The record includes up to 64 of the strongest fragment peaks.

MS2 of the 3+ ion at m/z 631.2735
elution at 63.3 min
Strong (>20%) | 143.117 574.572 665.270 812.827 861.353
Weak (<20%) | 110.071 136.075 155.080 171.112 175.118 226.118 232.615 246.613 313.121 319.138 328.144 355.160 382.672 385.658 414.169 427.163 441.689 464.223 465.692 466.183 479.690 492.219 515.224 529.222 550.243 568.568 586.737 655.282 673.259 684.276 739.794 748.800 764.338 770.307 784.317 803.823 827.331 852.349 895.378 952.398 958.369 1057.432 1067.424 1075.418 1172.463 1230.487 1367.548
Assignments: immonium H = 110.07; immonium Y = 136.08; a2 = 143.12; internal PG = 155.08; b2 = 171.11; y1 = 175.12; internal PGA = 226.12; internal PGAE = 355.16; y5(2+) = 382.67; internal PGAEH = 492.22; y3 = 550.24; y14(3+) = 574.57; internal PGAEHY = 655.28; y4 = 665.27; y10(2+) = 684.28; y11-H2O(2+) = 739.79; y11(2+) = 748.80; y5 = 764.34; y12(2+) = 784.32; y13-H2O(2+) = 803.82; y13(2+) = 812.83; y14-H2O(2+) = 852.35; y14(2+) = 861.35; y6 = 895.38; y7 = 952.40; y8 = 1067.42; y9 = 1230.49; y10 = 1367.55
Peptide call: AVPGAEHYDGMVDC(nem)FR (99%)
Molecular formula: C82H118N22O26S2
Monoisotopic mass: 1890.8029 Da
Precursor mass error: -2.2 ppm
Intensity explained: 80%
Cleavages seen: 13 of 15
Neutral mass: 1890.799 Da
Order not fixed by the main ion series: A1-V2, C14-F15

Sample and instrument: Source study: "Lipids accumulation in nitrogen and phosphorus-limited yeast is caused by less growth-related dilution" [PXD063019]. Species in the dataset: Yarrowia lipolytica and Rhodotorula toruloides. The sample: strain: IFO0880; material: cells; method: label-free data-dependent acquisition, Orbitrap Fusion Lumos. The enzyme used for digestion was trypsin. MS2 fragmentation method: HCD.